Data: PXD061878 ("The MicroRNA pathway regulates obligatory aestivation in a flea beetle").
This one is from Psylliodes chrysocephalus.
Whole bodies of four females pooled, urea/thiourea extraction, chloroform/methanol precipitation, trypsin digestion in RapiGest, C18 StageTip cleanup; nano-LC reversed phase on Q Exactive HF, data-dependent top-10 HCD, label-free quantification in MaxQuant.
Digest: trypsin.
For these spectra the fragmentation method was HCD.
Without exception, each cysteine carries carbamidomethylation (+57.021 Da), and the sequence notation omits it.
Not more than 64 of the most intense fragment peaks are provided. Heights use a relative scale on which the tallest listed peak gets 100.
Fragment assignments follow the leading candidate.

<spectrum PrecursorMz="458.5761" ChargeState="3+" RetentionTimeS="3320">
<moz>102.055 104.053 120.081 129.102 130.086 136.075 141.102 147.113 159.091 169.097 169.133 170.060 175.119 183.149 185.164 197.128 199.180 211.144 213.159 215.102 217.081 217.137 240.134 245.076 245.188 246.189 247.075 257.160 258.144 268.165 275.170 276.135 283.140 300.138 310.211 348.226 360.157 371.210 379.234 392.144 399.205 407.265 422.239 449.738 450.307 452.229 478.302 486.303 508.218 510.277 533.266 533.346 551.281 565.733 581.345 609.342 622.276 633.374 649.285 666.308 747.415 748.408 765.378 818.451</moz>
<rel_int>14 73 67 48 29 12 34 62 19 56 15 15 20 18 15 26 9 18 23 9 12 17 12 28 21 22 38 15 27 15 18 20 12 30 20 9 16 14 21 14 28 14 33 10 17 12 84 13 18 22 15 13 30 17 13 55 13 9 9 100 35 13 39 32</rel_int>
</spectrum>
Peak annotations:
y1: 147.11
y2: 275.17
y3: 422.24
y4: 551.28
y5: 666.31
y6: 765.38
b2: 197.13
b3: 310.21
b4: 407.27
b5: 478.30
b6: 609.34
y1-H2O: 129.10
y1-NH3: 130.09
y2-H2O: 257.16
y2-NH3: 258.14
y4-H2O: 533.27
y5-NH3: 649.29
a2: 169.13
a5: 450.31
a6: 581.35
internal-PA-CO: 141.10
internal-PA: 169.10
internal-PL-CO: 183.15
internal-PL: 211.14
internal-VD: 215.10
internal-DE-CO: 217.08
internal-DE: 245.08
internal-FQ: 276.14
internal-PAM: 300.14
internal-PLPA: 379.23
internal-DEF: 392.14
internal-PAMV: 399.21
internal-PLPAM: 510.28
E immonium: 102.06
M immonium: 104.05
F immonium: 120.08
Likeliest peptide: VPLPAMVDEFQK
Match probability: 98%
PTMs: none | Formula: C63H100N14O18S | Error: +0.3 ppm | Intensity explained: 70% | Cleavages seen: 10 of 11 | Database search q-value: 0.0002 | Protein's organism: Psylliodes chrysocephalus | Neutral mass: 1372.706 Da | Order not shown by the fragments: V1-P2